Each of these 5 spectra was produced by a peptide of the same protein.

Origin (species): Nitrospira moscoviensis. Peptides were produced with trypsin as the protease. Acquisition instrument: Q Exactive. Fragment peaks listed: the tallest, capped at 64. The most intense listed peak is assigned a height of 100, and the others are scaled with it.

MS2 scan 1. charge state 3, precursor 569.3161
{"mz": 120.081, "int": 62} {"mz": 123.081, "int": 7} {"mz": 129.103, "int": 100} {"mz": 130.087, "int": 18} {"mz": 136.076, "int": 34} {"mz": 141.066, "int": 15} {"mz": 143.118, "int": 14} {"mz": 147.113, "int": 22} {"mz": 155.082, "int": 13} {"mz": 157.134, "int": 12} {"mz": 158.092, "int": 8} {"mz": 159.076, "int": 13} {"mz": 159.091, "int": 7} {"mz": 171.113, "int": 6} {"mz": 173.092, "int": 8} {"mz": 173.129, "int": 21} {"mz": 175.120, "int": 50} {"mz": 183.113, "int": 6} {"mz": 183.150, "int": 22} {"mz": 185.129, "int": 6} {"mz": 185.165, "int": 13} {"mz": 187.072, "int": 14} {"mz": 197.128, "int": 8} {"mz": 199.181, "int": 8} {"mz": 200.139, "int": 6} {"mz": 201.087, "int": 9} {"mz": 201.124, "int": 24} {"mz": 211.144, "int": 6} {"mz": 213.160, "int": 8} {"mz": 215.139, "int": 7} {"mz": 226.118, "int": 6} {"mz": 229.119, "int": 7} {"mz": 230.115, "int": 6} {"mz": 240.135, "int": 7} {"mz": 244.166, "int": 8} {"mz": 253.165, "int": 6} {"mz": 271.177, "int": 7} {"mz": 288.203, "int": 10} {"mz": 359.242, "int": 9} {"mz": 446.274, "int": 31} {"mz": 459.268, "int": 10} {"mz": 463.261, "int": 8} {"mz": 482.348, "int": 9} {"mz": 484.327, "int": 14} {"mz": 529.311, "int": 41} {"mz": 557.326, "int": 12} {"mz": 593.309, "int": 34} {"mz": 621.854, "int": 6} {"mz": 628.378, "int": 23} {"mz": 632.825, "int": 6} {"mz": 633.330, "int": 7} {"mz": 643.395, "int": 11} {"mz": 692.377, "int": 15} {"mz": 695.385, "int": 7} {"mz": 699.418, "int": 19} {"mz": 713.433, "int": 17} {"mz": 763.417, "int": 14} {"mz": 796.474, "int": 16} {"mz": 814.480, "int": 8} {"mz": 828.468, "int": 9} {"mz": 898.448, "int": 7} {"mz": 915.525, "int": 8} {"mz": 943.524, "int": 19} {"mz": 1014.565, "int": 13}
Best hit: IRLVSSGTEAVM[+15.9949]SAIR
Match probability: 99%
Could also be: -
Peaks accounted for:
175.12: y1+
529.31: y5-CH4SO+
593.31: y5+
446.27: y4+
628.38: y6-CH4SO+
699.42: y7-CH4SO+
943.52: b9+
713.43: b7+
796.47: b8-H2O+
692.38: y6+
763.42: y7+
1014.57: b10+
288.20: y2+
482.35: b4+
359.24: y3+
463.26: b9-H2O++
915.53: a9+
158.09: y1-NH3+
814.48: b8+
271.18: y2-NH3+
253.17: b2-NH3+

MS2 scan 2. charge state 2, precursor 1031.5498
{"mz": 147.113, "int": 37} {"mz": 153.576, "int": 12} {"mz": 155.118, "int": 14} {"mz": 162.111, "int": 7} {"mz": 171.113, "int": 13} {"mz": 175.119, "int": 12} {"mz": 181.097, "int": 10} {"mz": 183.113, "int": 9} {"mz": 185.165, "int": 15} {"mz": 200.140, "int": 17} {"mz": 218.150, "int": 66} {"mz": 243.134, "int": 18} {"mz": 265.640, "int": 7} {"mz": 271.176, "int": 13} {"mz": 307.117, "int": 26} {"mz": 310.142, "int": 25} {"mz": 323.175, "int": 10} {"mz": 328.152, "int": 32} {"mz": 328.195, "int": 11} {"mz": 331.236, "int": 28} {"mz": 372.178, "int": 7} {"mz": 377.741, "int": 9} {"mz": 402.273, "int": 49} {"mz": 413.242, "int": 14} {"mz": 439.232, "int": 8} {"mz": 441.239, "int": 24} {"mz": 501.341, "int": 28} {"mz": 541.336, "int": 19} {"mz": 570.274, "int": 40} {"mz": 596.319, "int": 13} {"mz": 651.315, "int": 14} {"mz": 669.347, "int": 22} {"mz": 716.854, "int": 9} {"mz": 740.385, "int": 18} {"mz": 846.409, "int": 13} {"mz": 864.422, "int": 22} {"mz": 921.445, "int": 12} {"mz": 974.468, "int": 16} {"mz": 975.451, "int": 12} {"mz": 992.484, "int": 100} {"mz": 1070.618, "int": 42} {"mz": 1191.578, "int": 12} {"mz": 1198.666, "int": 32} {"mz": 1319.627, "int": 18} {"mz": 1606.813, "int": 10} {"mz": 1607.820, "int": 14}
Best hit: KAAGQGTSYGAPTELEVALAK
Match probability: 99%
Could also be: -
Peaks accounted for:
992.48: b11+
218.15: y2+
402.27: y4+
1070.62: y10+
570.27: internal-PTELE
147.11: y1+
328.15: internal-PTE
1198.67: y12+
331.24: y3+
501.34: y5+
310.14: internal-PTE-H2O
441.24: internal-PTEL
864.42: b9+
669.35: internal-PTELEV
243.13: internal-EL
1319.63: b14+
200.14: b2+
974.47: b11-H2O+
1607.82: y16+ M+1
651.32: b14-H2O++
413.24: internal-LEVA
596.32: b7-H2O+
271.18: b3+
171.11: internal-VA
846.41: b9-H2O+
975.45: b11-NH3+
921.45: b10+
328.20: b4+
1606.81: y16+
716.85: b15++
183.11: b2-NH3+
439.23: b5-NH3+
372.18: internal-ELE

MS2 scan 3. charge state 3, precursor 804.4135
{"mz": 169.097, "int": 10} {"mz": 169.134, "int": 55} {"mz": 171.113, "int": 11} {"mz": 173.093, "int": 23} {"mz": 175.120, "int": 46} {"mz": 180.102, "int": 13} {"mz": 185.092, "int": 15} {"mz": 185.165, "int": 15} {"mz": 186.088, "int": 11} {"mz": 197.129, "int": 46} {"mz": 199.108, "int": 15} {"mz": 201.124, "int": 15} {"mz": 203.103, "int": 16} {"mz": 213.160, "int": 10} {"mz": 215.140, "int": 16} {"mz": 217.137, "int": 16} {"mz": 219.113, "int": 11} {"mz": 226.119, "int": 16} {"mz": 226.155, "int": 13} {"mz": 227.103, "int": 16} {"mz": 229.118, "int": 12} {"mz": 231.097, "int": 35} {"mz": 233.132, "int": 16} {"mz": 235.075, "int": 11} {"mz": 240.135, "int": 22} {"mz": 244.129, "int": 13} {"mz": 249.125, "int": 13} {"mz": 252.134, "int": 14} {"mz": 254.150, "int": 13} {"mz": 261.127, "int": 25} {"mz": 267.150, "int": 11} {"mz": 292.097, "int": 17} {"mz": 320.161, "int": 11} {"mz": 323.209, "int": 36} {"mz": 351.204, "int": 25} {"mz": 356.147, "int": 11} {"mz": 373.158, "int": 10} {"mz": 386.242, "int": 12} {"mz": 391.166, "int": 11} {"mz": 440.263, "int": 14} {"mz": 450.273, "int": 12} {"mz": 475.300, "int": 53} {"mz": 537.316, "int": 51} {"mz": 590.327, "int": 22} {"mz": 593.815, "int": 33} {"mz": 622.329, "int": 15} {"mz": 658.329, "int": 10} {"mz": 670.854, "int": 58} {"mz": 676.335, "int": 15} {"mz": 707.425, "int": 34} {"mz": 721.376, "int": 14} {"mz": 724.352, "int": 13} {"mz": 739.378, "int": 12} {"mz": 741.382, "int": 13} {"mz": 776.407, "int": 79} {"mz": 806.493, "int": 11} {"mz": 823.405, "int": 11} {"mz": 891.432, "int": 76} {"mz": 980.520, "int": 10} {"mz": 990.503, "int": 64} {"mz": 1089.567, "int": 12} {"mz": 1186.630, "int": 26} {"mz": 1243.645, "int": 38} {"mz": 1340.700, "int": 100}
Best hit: VGSM[+15.9949]LTAFFTPGPVVDWDTAKR
Match probability: 99%
Could also be: -
Peaks accounted for:
1340.70: y12+
776.41: y6+
891.43: y7+
990.50: y8+
670.85: y12++
169.13: internal-PV-CO
475.30: y4+
197.13: internal-PV
175.12: y1+
1243.65: y11+
593.82: y10++
1186.63: y10+
261.13: internal-M[+15.9949]L
351.20: internal-PGPV
173.09: internal-TA
590.33: y5+
292.10: internal-GSM[+15.9949]
233.13: internal-M[+15.9949]L-CO
226.12: b3-H2O+
215.14: internal-LT
676.34: b7+
199.11: internal-TP
622.33: y11++
721.38: y13++
252.13: internal-PGP
249.13: internal-FT
254.15: internal-GPV
244.13: b3+
1089.57: y9+
450.27: internal-PGPVV
219.11: internal-AF
171.11: internal-TP-CO
823.41: b8+
235.08: internal-SM[+15.9949]
391.17: b4+
320.16: internal-TAF
658.33: b7-H2O+
373.16: b4-H2O+

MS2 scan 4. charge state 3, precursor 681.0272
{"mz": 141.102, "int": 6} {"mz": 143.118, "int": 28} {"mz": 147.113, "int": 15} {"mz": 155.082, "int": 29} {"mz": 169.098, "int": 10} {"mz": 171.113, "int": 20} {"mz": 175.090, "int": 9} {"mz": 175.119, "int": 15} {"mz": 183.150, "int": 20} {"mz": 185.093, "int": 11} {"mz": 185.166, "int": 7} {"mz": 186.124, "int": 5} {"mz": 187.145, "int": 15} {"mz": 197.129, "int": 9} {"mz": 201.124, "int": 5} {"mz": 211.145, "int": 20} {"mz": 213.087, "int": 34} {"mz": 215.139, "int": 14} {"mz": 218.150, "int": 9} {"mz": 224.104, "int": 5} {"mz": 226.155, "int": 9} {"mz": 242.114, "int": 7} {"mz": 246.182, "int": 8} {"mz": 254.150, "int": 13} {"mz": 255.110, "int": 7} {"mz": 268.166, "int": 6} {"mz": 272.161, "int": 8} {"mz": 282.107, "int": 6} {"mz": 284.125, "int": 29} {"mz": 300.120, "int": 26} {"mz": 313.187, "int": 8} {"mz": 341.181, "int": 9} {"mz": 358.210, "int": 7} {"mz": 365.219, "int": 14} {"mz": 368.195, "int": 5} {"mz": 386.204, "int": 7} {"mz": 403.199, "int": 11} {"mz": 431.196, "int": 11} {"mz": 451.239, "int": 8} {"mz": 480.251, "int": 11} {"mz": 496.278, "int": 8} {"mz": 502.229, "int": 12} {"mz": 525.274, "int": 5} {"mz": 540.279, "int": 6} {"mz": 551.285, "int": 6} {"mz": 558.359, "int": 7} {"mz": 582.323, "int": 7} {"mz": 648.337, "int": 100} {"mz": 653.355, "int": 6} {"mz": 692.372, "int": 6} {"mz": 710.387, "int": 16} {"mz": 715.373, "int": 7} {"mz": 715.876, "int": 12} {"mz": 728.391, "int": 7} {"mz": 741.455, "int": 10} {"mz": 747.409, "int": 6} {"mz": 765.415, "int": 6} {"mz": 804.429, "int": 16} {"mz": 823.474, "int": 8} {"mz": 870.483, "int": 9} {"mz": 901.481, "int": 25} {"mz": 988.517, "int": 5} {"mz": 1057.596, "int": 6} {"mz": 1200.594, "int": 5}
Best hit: AGSGLATLGIPDSPGVPADFAK
Match probability: 99%
Could also be: -
Peaks accounted for:
648.34: y6+
284.13: internal-PAD
300.12: internal-PDS
901.48: y9+
710.39: b9-H2O+
804.43: y8+
147.11: y1+
365.22: y3+
254.15: internal-PGV
502.23: internal-PADFA
431.20: internal-PADF
480.25: y4+
218.15: y2+
341.18: internal-SPGV
451.24: y9++
823.47: b10-H2O+
272.16: internal-TLG
386.20: b5+
255.11: b4-H2O+
728.39: b9+
358.21: a5+
242.11: internal-SPG
282.11: internal-PDS-H2O
551.29: y5+
540.28: b7-H2O+
747.41: y7+
268.17: internal-GIP
1200.59: y12+
224.10: internal-SPG-H2O
368.20: b5-H2O+
201.12: y2-NH3+
988.52: y10+

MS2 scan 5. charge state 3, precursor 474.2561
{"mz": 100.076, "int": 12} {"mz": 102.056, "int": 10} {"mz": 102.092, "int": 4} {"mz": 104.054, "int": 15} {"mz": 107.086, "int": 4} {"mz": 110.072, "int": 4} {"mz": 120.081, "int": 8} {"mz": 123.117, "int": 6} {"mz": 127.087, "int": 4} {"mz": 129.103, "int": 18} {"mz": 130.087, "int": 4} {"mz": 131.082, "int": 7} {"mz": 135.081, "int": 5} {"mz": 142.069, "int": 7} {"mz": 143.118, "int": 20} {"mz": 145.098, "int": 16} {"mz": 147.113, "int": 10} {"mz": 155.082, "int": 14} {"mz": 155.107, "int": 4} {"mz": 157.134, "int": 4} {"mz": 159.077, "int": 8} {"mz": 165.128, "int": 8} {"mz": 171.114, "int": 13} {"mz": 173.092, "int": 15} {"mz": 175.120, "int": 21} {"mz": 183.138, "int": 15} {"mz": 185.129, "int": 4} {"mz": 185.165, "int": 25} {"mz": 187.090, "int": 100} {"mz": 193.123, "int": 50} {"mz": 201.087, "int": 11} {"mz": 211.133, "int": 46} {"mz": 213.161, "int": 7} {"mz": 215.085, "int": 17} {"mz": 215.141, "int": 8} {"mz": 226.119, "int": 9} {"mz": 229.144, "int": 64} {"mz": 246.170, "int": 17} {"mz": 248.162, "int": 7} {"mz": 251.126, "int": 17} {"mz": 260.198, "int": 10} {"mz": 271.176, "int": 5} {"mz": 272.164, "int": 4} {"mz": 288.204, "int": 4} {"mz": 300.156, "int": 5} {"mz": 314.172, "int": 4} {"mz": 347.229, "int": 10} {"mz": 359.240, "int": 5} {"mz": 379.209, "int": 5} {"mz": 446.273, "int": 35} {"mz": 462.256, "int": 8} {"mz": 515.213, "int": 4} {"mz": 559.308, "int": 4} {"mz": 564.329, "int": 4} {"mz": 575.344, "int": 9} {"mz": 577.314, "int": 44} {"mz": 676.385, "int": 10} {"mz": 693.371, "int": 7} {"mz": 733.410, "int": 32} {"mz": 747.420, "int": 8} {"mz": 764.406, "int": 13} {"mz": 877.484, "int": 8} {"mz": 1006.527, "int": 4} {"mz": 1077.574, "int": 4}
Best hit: LVSSGTEAVMSAIR
Match probability: 99%
Could also be: -
Peaks accounted for:
577.31: y5+
446.27: y4+
185.17: a2+
175.12: y1+
104.05: Imm-M
102.06: Imm-E
676.39: y6+
747.42: y7+
213.16: b2+
271.18: y2-NH3+
359.24: y3+
300.16: internal-EAV
272.16: internal-SAI
288.20: y2+
559.31: y5-H2O+

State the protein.
Glutamate-1-semialdehyde 2,1-aminomutase (hemL, A0A0K2GJ57).

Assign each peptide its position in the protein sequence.
KAAGQGTSYGAPTELEVALAK (79-99), IRLVSSGTEAVMSAIR (111-126), LVSSGTEAVMSAIR (113-126), AGSGLATLGIPDSPGVPADFAK (155-176), VGSMLTAFFTPGPVVDWDTAKR (353-374).

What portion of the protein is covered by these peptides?
Residue count: 81 covered of 427 total (19%).